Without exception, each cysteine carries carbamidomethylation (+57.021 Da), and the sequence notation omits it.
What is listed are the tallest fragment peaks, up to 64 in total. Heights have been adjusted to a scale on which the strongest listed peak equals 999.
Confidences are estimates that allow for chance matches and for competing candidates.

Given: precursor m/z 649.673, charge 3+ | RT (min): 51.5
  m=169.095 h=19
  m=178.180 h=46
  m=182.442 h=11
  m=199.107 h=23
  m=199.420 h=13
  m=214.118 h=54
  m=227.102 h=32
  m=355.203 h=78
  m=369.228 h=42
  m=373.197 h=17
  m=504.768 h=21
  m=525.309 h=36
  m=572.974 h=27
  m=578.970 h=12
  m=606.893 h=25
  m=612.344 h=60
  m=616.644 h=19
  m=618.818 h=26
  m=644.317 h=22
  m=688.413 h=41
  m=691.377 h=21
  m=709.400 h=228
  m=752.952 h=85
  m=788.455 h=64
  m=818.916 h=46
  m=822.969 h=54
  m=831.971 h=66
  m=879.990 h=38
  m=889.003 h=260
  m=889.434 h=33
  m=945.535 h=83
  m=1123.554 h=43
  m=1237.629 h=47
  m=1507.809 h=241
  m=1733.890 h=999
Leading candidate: VNPETGIIDYDKLAEAAK
Confidence in the match: high
Mods: none | Formula: C86H139N21O30 | Theoretical neutral mass: 1945.9997 Da | Explained intensity: 51% | Bond coverage: 7 of 17 | Species: Drosophila melanogaster | Residues the ladder does not order: T5-I7, Y10-K18
Explained peaks: 504.768 is y(9)++, 1123.554 is y(10), 618.818 is y(11)++, 1507.809 is y(14), 818.916 is y(15)++, 1733.890 is y(16), 616.644 is y(17)+++, 214.118 is b(2), 199.107 is int. PE-CO, 227.102 is int. PE

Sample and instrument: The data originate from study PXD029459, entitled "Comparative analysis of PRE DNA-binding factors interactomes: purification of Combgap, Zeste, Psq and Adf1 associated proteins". The sample material stems from Drosophila melanogaster. Conditions of this sample: strain: S2 cells; material: nuclear extract; extract: immunoprecipitation eluate. Proteins were digested with trypsin. What were the spectra measured on? Orbitrap Fusion Lumos.